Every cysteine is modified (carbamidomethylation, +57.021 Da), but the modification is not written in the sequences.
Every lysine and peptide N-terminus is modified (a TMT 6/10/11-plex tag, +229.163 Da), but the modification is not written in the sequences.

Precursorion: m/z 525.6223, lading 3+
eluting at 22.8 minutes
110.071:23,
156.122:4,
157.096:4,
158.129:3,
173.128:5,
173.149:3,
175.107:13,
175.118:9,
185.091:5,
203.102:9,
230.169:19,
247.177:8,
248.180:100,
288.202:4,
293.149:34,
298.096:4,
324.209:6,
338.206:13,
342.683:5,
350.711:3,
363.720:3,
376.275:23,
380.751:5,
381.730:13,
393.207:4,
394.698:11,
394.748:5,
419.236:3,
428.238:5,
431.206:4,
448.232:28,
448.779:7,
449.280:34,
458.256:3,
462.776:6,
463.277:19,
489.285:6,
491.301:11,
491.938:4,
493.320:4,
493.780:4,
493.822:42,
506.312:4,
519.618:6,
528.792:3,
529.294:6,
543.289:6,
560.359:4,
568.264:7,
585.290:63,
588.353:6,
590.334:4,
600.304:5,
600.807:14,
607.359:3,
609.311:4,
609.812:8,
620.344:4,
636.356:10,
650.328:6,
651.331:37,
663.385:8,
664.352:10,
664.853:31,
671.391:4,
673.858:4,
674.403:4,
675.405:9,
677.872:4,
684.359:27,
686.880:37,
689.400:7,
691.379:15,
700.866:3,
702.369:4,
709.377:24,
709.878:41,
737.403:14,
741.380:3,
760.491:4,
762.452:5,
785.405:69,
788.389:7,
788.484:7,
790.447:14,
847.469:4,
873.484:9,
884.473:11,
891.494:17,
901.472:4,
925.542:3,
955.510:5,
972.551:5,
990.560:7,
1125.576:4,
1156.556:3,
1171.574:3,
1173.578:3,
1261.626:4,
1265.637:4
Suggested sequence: TTTSAVTVHCLR 0.99
Modified residues: only the fixed ones | Elemental formula: C63[13C]4H116N19[15N]O21S | Error: +0.1 ppm | Intensity explained: 35% | Backbone bonds with an ion: 8 of 11 | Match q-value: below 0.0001 | Neutral mass: 1573.845 Da
Assigned peaks: 110.071 = immonium H, 175.118 = y1, 230.169 = whole tag, 288.202 = y2, 293.149 = y4++, 342.683 = y5++, 393.207 = y6++, 431.206 = y3-NH3, 448.232 = y3, 519.618 = precursor-H2O+++, 568.264 = y4-NH3, 585.290 = y4, 620.344 = b4, 663.385 = a5, 684.359 = y5, 691.379 = b5, 700.866 = b11++, 762.452 = a6, 785.405 = y6, 790.447 = b6, 873.484 = b7-H2O, 884.473 = y7, 891.494 = b7, 955.510 = y8, 972.551 = b8-H2O, 990.560 = b8, 1125.576 = y10-H2O

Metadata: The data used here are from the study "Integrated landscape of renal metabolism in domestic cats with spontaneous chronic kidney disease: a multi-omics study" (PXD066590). Sample organism: Felis catus. Sample conditions: material: kidney cortex. For digestion, trypsin was used. Instrument | Orbitrap Fusion Lumos.